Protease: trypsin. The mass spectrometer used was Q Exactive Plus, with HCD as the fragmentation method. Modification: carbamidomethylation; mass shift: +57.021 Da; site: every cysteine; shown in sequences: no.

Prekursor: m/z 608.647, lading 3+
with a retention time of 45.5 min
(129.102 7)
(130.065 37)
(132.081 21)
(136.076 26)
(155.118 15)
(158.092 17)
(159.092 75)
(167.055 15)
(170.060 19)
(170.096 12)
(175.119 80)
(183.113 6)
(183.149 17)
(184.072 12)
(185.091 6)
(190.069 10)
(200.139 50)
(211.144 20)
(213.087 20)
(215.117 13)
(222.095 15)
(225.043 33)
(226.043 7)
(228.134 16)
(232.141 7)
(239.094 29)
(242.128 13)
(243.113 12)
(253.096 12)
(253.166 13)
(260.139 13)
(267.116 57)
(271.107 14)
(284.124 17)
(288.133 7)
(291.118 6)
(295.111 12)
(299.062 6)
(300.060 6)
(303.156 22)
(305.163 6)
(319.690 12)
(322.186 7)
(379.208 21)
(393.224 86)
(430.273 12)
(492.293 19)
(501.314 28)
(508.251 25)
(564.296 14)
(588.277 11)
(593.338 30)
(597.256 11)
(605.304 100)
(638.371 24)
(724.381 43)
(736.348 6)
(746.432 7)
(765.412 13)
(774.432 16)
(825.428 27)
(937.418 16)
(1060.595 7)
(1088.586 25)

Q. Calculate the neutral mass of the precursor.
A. A neutral mass of 1822.919 Da follows from (m/z − 1.00728) × 3.

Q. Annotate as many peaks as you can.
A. y1 +R (175.119); y2 +F (322.186); y3 +A (393.224); y4 +D (508.251); y5 +P (605.304); y5^2+ (303.156); y6 +M (736.348); y9 +GSG (937.418); y14^2+ (765.412); b2 +MY (295.111); b4 +LR (564.296); b6 +PL (774.432); b10 (1088.586); y1-NH3 (158.092); y2-NH3 (305.163); y5-NH3 (588.277); b6-NH3^2+ (379.208); a2 (267.116); a6 (746.432); a10 (1060.595); PL-CO internal (183.149); PD-CO internal (185.091); PL internal (211.144); PD internal (213.087); PDA internal (284.124); immonium Y (136.076)

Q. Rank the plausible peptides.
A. MYLRPLLGSGMPDAFR
Confidence: 0.99

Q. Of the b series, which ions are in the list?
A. b2, b4, b6 and b10.